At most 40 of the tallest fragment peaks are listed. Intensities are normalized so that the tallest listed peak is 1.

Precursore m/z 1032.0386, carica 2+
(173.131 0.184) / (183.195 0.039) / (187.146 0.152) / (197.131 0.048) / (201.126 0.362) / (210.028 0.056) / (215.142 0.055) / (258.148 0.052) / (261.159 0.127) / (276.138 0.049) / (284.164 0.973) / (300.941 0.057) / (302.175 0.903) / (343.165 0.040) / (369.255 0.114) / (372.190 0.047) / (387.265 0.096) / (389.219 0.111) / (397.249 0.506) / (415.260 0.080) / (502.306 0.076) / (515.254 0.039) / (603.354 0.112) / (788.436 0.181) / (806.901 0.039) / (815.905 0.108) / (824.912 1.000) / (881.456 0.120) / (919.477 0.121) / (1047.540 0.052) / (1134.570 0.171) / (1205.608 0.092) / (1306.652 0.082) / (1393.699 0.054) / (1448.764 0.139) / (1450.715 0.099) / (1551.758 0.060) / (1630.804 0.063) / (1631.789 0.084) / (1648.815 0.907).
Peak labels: 261.159: y2+ +NK | 389.219: y3+ +Q | 502.306: y4+ +L | 603.354: y5+ +T | 788.436: y7+ +GQ | 919.477: y8+ +M | 1047.540: y9+ +Q | 1134.570: y10+ +S | 1205.608: y11+ +A | 1306.652: y12+ +T | 1393.699: y13+ +S | 1450.715: y14+ +G | 1551.758: y15+ +T | 1648.815: y16+ +P | 824.912: y16++ | 881.456: y17++ +I | 201.126: b2+ +TV | 302.175: b3+ +T | 415.260: b4+ +I | 372.190: y3-NH3+ | 1630.804: y16-H2O+ | 1631.789: y16-NH3+ | 815.905: y16-H2O++ | 284.164: b3-H2O+ | 397.249: b4-H2O+ | 173.131: a2+ | 387.265: a4+ | 187.146: int TI-CO | 197.131: int TI-H2O | 215.142: int TI | 343.165: int PTGS | 515.254: int PTGSTA
Top candidate: TVTIPTGSTASQMGQTLQNK [0.99]
Molecular formula: C85H147N25O32S
Precursor error: +12.7 ppm
Share of listed intensity explained: 93%
Bond coverage: 16 of 19
Species: Leuconostoc gelidum
Measured neutral mass: 2062.063 Da
Order taken from the database: T1-V2, G14-Q15, N19-K20

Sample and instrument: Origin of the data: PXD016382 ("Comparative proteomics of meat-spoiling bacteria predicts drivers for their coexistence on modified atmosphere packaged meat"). The sample: material: bacterial cells; medium: meat simulation medium; time: exponential growth phase. Peptides were produced with trypsin as the protease. Tandem mass spectra were obtained on Q Exactive HF-X by means of HCD fragmentation.